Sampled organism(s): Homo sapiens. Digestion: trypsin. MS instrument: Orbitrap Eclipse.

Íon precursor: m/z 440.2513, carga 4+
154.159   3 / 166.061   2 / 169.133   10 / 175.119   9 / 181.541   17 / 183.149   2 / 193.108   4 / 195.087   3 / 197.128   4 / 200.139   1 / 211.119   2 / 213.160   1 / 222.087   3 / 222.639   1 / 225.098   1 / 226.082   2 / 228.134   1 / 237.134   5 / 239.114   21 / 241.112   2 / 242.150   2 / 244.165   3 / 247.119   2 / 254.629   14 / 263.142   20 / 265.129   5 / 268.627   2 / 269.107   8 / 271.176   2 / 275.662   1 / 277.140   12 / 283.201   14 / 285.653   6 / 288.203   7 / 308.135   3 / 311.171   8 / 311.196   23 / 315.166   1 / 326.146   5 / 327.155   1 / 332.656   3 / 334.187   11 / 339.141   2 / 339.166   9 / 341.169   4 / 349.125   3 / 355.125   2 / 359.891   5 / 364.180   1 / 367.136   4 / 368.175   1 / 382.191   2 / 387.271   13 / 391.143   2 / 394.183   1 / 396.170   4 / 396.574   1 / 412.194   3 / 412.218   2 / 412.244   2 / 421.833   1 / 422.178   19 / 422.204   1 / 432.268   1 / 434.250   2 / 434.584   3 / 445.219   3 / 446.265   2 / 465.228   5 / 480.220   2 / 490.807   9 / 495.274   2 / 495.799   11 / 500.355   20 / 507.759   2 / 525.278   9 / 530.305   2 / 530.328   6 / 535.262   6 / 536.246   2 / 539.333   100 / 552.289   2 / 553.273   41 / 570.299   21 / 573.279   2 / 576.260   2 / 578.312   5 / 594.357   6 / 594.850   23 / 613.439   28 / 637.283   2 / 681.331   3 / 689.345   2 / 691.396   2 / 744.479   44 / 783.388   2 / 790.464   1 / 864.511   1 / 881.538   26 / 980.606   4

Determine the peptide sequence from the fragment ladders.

The precursor at m/z 440.2513 with charge 4+ has a neutral mass of 1756.976 Da.

From the C-terminus, the y series, with water plus one proton (19.018) as its origin:
y1 175.119: +156.101 = R
y2 288.203: +113.084 = L/I
y3 387.271: +99.068 = V
y4 500.355: +113.084 = L/I
y5 613.439: +113.084 = L/I
y6 744.479: +131.040 = M
y7 881.538: +137.059 = H
y8 980.606: +99.068 = V
Gap from the last y ion to MH+: 777.38 = an unresolved gap

b series, read from the N-terminus, starting from a proton (1.007):
b2 239.114: +238.107 = possibly H + T
b3 326.146: +87.032 = S
b5 553.273: +227.127 = possibly A + R, or L/I + N, or Q + V
b6 681.331: +128.058 = Q

From b 681.331, y 980.606 and the neutral mass: 97.05 = P

These singly charged ions give only part of the sequence: [238.107 Da]S[227.127 Da]QPVHMLLVLR. Read L as L or I.

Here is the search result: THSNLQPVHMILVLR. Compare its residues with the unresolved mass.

238.107 = TH (calculated 238.107)
227.127 = NL (calculated 227.127)
Its calculated mass is 1756.977 Da, and the precursor gives 1756.976.

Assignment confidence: confident
Ion assignments: 169.13 -> internal PV-CO | 175.12 -> y1+ | 197.13 -> internal PV | 200.14 -> internal NL-CO | 211.12 -> a2+ | 213.16 -> internal LV | 225.10 -> internal HS | 228.13 -> internal NL | 237.13 -> internal VH | 239.11 -> b2+ | 241.11 -> internal HM-CO | 242.15 -> internal LQ | 268.63 -> b5-NH3++ | 269.11 -> internal HM | 271.18 -> y2-NH3+ | 277.14 -> b5++ | 288.20 -> y2+ | 308.14 -> b3-H2O+ | 315.17 -> internal SNL | 326.15 -> b3+ | 332.66 -> b6-NH3++ | 334.19 -> internal PVH | 339.14 -> internal HSN | 341.17 -> b6++ | 359.89 -> y9+++ | 368.18 -> internal VHM | 382.19 -> internal HMI | 387.27 -> y3+ | 422.18 -> b4-H2O+ | 465.23 -> internal PVHM | 490.81 -> y8++ | 495.27 -> internal HMIL | 500.36 -> y4+ | 507.76 -> b9++ | 525.28 -> a5+ | 535.26 -> b5-H2O+ | 536.25 -> b5-NH3+ | 539.33 -> y9++ | 553.27 -> b5+ | 573.28 -> b10++ | 578.31 -> internal PVHMI | 594.85 -> y10-NH3++ | 613.44 -> y5+ | 681.33 -> b6+ | 691.40 -> internal PVHMIL | 744.48 -> y6+ | 864.51 -> y7-NH3+ | 881.54 -> y7+ | 980.61 -> y8+